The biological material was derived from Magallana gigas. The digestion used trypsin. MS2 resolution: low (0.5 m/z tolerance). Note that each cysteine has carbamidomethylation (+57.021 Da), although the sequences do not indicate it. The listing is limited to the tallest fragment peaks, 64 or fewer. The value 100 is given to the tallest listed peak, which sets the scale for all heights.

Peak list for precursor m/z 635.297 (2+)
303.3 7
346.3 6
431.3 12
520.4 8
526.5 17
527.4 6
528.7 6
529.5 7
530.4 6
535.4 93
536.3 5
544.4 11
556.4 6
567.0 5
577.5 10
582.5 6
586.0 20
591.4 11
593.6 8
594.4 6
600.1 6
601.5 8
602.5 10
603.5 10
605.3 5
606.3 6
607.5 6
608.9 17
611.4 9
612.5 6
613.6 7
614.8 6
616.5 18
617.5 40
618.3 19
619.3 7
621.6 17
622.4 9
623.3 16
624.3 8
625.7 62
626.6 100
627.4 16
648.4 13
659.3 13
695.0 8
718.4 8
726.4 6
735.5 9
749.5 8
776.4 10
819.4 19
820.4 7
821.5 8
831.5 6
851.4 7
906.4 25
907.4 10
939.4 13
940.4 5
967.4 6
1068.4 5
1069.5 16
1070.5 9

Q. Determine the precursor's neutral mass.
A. (m/z − 1.00728) × 2 = 1268.579 Da.

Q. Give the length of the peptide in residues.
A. A total of 10 residues.

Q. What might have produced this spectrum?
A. VTYSCDLQQR
Est. probability: 99%

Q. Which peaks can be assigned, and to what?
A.
* 303.3 = y2
* 346.3 = b3-H2O
* 431.3 = y3
* 535.4 = y8²⁺
* 544.4 = y4
* 586.0 = y9²⁺
* 626.6 = p-H2O²⁺
* 659.3 = y5
* 726.4 = b6
* 819.4 = y6
* 820.4 = y6 13C
* 906.4 = y7
* 907.4 = y7 13C
* 939.4 = a8
* 967.4 = b8
* 1069.5 = y8
* 1070.5 = y8 13C

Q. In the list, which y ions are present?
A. y2, y3, y4, y5, y6, y7, y8 and y9.

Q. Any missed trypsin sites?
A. Missed cleavages: none.

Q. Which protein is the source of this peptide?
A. TM7S3/TM198-like domain-containing protein (A0A8W8N061), residues 266 to 275.

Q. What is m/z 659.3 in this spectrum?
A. Ion y5 is the peak at m/z 659.3: the last 5 residues (DLQQR), charge 1+.